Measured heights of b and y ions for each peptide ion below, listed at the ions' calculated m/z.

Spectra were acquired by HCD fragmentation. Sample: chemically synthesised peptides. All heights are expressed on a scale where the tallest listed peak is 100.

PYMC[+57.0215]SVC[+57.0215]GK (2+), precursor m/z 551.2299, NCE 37
[147.113,100] y1
[204.134,15] y2
[261.123,18] b2
[364.165,8] y3
[841.336,47] y7
[1004.400,32] y8

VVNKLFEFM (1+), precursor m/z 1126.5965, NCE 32
[199.144,27] b2
[313.187,39] b3
[441.282,41] b4
[554.366,100] b5
[701.434,42] b6
[814.417,12] y6
[830.477,22] b7
[928.460,13] y7
[977.545,10] b8

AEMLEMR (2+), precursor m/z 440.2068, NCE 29
[175.119,11] y1
[201.087,50] b2
[274.647,1] y4^2
[306.159,32] y2
[332.127,4] b3
[340.167,3] y5^2
[435.202,30] y3
[548.286,52] y4
[679.327,100] y5
[808.369,8] y6

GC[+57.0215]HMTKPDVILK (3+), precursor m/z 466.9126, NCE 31
[147.113,100] y1
[187.144,5] y3^2
[218.059,24] b2
[260.197,40] y2
[342.718,94] y6^2
[355.118,60] b3
[358.154,9] b6^2
[373.281,15] y3
[406.681,4] b7^2
[406.766,13] y7^2
[457.289,4] y8^2
[464.194,29] b8^2
[472.349,27] y4
[486.159,34] b4
[513.728,60] b9^2
[522.810,29] y9^2
[570.270,31] b10^2
[587.206,40] b5
[587.376,22] y5
[591.339,49] y10^2
[626.812,10] b11^2
[684.429,82] y6
[715.301,12] b6
[913.572,11] y8
[1026.450,13] b9
[1044.612,5] y9

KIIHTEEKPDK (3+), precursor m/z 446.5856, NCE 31
[147.113,24] y1
[359.193,32] y3
[423.714,21] y7^2
[487.287,13] y4
[492.243,86] y8^2
[492.329,15] b4
[548.785,100] y9^2
[846.420,45] y7

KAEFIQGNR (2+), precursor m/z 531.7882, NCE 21
[175.119,4] y1
[200.139,15] b2
[329.182,21] b3
[346.183,17] y3
[474.242,31] y4
[476.250,5] b4
[587.326,24] y5
[589.334,14] b5
[717.393,9] b6
[734.394,34] y6
[863.437,47] y7
[934.474,100] y8

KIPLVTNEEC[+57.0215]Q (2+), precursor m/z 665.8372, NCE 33
[147.076,100] y1
[242.186,7] b2
[307.107,16] y2
[436.150,1] y3
[452.323,2] b4
[551.392,3] b5
[780.283,2] y6
[895.525,2] b8
[1024.567,3] b9
[1089.488,4] y9
[1184.598,5] b10

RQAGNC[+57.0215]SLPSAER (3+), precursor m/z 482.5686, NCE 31
[175.119,7] y1
[207.116,1] b4^2
[264.138,6] b5^2
[280.145,23] y5^2
[285.167,2] b2
[304.162,1] y2
[336.687,1] y6^2
[344.153,4] b6^2
[356.204,4] b3
[375.199,3] y3
[387.669,1] b7^2
[413.226,4] b4
[444.211,1] b8^2
[462.231,12] y4
[527.268,12] b5
[559.283,100] y5
[672.367,7] y6
[687.299,4] b6
[759.400,4] y7
[774.331,17] b7
[887.415,6] b8
[919.430,1] y8

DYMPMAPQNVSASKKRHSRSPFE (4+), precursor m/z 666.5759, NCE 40
[148.060,63] y1
[279.098,77] b2
[295.129,12] y2
[652.345,28] y17^3
[679.868,15] y11^2
[715.387,23] y12^2
[758.903,87] y13^2
[808.437,25] y14^2
[859.406,18] y7
[865.458,52] y15^2
[929.488,28] y16^2
[978.014,100] y17^2
[1013.532,33] y18^2
[1079.053,19] y19^2

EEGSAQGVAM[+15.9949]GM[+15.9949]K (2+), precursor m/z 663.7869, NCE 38
[147.113,23] y1
[259.092,42] b2
[294.148,11] y2
[316.114,15] b3
[351.170,68] y3
[403.146,7] b4
[498.205,35] y4
[569.242,74] y5
[668.311,15] y6
[725.332,100] y7
[853.391,24] y8
[924.428,25] y9
[1011.460,7] y10
[1068.481,13] y11

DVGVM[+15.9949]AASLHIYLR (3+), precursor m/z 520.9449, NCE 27
[175.119,2] y1
[215.103,21] b2
[272.124,14] b3
[288.203,1] y2
[351.208,2] y5^2
[371.193,3] b4
[407.750,1] y6^2
[451.266,10] y3
[486.785,5] y8^2
[518.228,1] b5
[522.303,17] y9^2
[564.350,3] y4
[589.265,1] b6
[595.821,63] y10^2
[645.355,7] y11^2
[660.302,1] b7
[673.866,100] y12^2
[701.409,8] y5
[814.493,3] y6
[901.525,9] y7
[972.562,5] y8
[1043.600,5] y9
[1190.635,1] y10